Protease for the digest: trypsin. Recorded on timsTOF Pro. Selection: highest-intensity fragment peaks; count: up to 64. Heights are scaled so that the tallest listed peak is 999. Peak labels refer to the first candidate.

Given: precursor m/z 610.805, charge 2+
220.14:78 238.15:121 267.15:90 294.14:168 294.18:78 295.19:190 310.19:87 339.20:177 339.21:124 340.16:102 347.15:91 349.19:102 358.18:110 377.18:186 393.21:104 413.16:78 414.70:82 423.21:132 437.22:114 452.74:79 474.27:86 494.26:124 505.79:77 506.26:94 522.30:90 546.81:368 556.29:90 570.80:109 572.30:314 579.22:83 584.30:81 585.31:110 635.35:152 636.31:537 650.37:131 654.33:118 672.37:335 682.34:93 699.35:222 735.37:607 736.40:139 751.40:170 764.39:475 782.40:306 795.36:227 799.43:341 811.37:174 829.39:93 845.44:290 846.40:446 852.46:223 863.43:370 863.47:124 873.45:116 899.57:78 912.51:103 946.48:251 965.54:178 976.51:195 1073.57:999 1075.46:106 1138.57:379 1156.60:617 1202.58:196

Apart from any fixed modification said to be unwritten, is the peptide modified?
Yes. Mods: oxidation on M1 and oxidation on M9.

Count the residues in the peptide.
Residue count: 10.

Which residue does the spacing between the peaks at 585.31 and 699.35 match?
The interval measures 114.04 and matches asparagine (N), residue mass 114.04.

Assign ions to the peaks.
y2 294.14, b3-CH4SO 294.18, b3 358.18, y7-H2O++ 423.21, y5-CH4SO 572.30, b5 585.31, b6-CH4SO 635.35, y5 636.31, b6 699.35, y6 735.37, b7-CH4SO 764.39, y7-CH4SO 799.43, b7-NH3 811.37, y7-NH3 846.40, y7 863.43, y8-CH4SO 912.51, y8 976.51, y9 1073.57

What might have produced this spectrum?
M[+15.9949]PLQVNEVM[+15.9949]K (confidence 0.99)

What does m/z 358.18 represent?
Ion b3 is the peak at m/z 358.18: the first 3 residues (MPL), charge 1+.

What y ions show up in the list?
y2, y5, y6, y7, y8 and y9.